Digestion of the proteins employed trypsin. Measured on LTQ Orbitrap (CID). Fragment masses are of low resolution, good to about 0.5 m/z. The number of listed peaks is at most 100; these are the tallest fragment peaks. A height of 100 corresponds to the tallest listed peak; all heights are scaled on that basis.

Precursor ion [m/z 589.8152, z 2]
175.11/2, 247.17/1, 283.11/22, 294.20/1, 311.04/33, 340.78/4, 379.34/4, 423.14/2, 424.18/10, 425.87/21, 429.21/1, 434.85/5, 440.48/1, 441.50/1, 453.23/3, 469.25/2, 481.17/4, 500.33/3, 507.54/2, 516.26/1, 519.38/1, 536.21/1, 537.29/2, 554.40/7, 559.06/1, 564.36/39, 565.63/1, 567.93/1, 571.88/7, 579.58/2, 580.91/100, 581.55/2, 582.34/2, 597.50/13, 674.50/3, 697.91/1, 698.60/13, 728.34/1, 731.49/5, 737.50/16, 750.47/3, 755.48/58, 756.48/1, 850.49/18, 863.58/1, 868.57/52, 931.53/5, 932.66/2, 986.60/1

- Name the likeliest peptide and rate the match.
  FYIGTPPVER [near certain]

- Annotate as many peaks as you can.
  580.91	p-H2O++
755.48	y7+
868.57	y8+
564.36	b5-H2O+
311.04	b2+
283.11	a2+
425.87	y8-H2O++
850.49	y8-H2O+
737.50	y7-H2O+
597.50	y5+
698.60	y6+
424.18	b3+
554.40	a5+
434.85	y8++
481.17	b4+
340.78	y6-H2O++
453.23	a4+
500.33	y4+
756.48	y7+ isotope